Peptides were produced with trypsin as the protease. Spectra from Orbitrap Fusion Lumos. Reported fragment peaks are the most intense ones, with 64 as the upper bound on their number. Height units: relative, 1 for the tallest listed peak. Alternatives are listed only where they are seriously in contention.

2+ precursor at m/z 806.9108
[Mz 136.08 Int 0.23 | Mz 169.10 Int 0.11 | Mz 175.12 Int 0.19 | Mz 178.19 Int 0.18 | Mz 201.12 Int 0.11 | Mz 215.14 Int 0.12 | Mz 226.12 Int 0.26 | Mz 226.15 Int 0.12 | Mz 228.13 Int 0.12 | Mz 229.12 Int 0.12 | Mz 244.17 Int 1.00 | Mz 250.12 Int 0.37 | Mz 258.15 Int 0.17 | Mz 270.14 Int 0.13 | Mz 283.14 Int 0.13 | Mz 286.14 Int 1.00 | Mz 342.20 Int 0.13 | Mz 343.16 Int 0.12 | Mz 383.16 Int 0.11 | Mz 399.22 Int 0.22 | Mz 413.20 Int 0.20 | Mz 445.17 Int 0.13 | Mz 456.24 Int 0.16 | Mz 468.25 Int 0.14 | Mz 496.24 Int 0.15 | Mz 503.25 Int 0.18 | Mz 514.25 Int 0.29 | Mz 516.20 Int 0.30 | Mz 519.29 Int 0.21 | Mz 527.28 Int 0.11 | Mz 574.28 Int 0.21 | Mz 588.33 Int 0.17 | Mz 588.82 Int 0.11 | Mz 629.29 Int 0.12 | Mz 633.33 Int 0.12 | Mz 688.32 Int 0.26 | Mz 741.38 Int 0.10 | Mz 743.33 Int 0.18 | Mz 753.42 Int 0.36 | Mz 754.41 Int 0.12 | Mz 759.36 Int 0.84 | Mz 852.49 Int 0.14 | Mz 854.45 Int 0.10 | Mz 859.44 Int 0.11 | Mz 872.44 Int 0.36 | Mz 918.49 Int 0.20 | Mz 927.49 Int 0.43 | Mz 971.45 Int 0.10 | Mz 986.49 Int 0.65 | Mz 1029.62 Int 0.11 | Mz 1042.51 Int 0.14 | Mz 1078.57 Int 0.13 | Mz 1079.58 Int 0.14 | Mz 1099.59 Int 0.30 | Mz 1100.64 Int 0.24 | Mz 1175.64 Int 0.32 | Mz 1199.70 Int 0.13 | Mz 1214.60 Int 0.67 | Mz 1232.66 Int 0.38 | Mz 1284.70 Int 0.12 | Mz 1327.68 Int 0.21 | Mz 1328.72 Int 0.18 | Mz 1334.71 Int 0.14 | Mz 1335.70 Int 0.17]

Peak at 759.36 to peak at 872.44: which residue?
Between the peaks lies a gap of 113.08, matching leucine or isoleucine (L/I), for which the residue mass is 113.08.

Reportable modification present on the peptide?
No, nothing to report.

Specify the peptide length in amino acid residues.
16 residues long.

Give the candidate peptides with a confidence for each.
DGLLDLNIANAGSDPK - 0.99

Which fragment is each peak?
244.17 -> y2; 503.25 -> y5; 574.28 -> y6; 688.32 -> y7; 759.36 -> y8; 872.44 -> y9; 986.49 -> y10; 1214.60 -> y12; 1327.68 -> y13; 286.14 -> b3; 399.22 -> b4; 514.25 -> b5; 741.38 -> b7; 226.15 -> y2-H2O; 496.24 -> b5-H2O; 258.15 -> a3; 201.12 -> internal LD-CO; 228.13 -> internal LN; 229.12 -> internal LD; 342.20 -> internal LLD; 343.16 -> internal DLN; 456.24 -> internal LDLN

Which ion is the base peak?
m/z 244.17 represents y2, namely the last 2 residues (PK), charge 1+.

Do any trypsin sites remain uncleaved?
No, none.

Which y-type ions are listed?
y2, y5, y6, y7, y8, y9, y10, y12 and y13.

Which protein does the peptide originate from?
Cyclic nucleotide-gated channel alpha-1 (CNGA1, P29973), residues 602 to 617.